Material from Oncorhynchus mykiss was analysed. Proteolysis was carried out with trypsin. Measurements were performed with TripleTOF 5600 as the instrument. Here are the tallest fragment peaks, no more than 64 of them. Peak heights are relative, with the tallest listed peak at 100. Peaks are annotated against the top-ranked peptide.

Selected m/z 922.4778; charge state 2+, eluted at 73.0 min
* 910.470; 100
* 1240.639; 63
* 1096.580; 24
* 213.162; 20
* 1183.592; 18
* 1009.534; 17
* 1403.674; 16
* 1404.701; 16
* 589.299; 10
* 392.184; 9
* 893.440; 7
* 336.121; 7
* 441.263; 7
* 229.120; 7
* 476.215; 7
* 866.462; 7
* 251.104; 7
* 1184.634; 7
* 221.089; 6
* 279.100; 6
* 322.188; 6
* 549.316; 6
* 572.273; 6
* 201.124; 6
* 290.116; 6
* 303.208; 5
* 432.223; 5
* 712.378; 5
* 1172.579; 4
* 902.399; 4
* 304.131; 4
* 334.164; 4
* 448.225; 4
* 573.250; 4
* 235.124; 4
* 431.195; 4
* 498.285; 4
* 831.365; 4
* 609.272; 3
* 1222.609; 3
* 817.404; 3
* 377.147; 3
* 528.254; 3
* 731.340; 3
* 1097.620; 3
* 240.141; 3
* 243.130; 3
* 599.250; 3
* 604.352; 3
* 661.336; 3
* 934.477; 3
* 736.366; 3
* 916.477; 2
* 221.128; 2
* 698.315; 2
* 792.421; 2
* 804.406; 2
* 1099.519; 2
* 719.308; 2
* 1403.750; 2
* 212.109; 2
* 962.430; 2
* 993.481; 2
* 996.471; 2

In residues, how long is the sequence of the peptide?
A total of 16 residues.

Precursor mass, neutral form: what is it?
Neutral mass: 1842.941 Da; formula: (m/z − 1.00728) × 2.

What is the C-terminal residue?
R, that is, arginine.

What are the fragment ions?
213.16,b2
221.09,internal YG
322.19,y2
441.26,b4
476.22,internal PTYN
549.32,y4
589.30,internal PTYNL
712.38,y5
736.37,internal PTYNLF
817.40,b8-H2O
893.44,y7-NH3
910.47,y7
916.48,b9-H2O
934.48,b9
1009.53,y8
1096.58,y9
1183.59,y10
1222.61,y11-H2O
1240.64,y11
1403.67,y12

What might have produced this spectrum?
LVLDYGSSVPTYNLFR, 0.99